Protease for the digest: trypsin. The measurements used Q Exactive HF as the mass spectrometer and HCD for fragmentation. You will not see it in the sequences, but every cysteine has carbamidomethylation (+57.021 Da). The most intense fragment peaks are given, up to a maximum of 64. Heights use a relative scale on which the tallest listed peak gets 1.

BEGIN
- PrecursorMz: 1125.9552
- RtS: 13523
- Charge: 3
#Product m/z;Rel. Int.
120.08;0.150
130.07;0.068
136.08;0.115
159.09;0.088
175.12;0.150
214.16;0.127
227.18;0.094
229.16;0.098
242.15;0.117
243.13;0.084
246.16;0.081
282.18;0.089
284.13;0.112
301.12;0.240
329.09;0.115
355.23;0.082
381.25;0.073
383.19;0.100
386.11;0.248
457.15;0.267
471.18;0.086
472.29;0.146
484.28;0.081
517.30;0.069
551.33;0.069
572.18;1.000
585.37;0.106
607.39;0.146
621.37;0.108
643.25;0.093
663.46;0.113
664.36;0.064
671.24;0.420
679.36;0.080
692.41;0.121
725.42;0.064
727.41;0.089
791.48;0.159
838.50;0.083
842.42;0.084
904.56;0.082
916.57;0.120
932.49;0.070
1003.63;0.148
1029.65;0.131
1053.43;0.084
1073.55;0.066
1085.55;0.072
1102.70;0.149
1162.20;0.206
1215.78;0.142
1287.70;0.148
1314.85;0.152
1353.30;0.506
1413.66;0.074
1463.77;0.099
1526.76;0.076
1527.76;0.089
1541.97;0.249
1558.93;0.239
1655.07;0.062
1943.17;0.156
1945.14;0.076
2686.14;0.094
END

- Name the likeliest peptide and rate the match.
  1. (-17.03)-QCGGADVPDAVPIAVGCALGGLVLVVLVAYLVAR, 0.99

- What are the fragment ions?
  572.18 -> b6+, 1353.30 -> y27++, 671.24 -> b7+, 457.15 -> b5+, 1541.97 -> y15+, 386.11 -> b4+, 301.12 -> GGAD internal, 1162.20 -> y23++, 791.48 -> y7+, 1943.17 -> y19+, 1314.85 -> y12+, 175.12 -> y1+, 1102.70 -> y10+, 1003.63 -> y9+, 1215.78 -> y11+, 692.41 -> y6+, 242.15 -> ALG internal, 329.09 -> b3+, 136.08 -> Y immonium, 284.13 -> PDA internal, 621.37 -> y5+, 383.19 -> ADVP internal, 643.25 -> a7+, 282.18 -> PIA internal, 1053.43 -> b11+, 904.56 -> y8+, 246.16 -> y2+, 381.25 -> AVPI internal, 1655.07 -> y16+